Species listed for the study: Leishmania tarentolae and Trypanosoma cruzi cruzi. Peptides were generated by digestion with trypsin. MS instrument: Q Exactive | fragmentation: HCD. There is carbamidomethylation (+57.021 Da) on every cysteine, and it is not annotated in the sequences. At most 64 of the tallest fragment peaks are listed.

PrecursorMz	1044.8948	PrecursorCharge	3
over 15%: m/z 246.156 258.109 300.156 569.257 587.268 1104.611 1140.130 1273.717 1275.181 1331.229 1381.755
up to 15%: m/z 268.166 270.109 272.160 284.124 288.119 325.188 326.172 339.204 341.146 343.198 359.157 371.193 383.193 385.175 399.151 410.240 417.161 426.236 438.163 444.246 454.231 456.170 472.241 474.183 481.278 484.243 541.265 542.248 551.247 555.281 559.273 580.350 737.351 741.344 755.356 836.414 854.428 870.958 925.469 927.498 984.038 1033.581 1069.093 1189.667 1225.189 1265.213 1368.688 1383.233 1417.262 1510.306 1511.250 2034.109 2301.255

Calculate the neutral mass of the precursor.
By the relation M = (m/z − 1.00728) × 3, M is 3131.663 Da.

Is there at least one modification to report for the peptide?
No modifications to list.

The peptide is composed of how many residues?
30 residues in total.

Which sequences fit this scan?
  IGEATDPAVAAAVLLQNISPVRETVQQDAR, probability 99%

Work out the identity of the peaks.
246.156 = y2; 870.958 = y15(2+); 927.498 = y16(2+); 984.038 = y17(2+); 1033.581 = y18(2+); 1069.093 = y19(2+); 1104.611 = y20(2+); 1140.130 = y21(2+); 1189.667 = y22(2+); 1225.189 = y23(2+); 1273.717 = y24(2+); 1331.229 = y25(2+); 1381.755 = y26(2+); 1417.262 = y27(2+); 1510.306 = y29(2+); 300.156 = b3; 371.193 = b4; 472.241 = b5; 587.268 = b6; 755.356 = b8; 854.428 = b9; 925.469 = b10; 1368.688 = y12-NH3; 454.231 = b5-H2O; 569.257 = b6-H2O; 737.351 = b8-H2O; 836.414 = b9-H2O; 272.160 = a3; 343.198 = a4; 444.246 = a5; 559.273 = a6; 258.109 = internal GEA; 268.166 = internal PAV; 270.109 = internal ATD-H2O; 284.124 = internal DPA; 288.119 = internal ATD; 339.204 = internal PAVA; 359.157 = internal GEAT; 383.193 = internal DPAV; 385.175 = internal ATDP; 410.240 = internal PAVAA; 417.161 = internal EATD; 481.278 = internal PAVAAA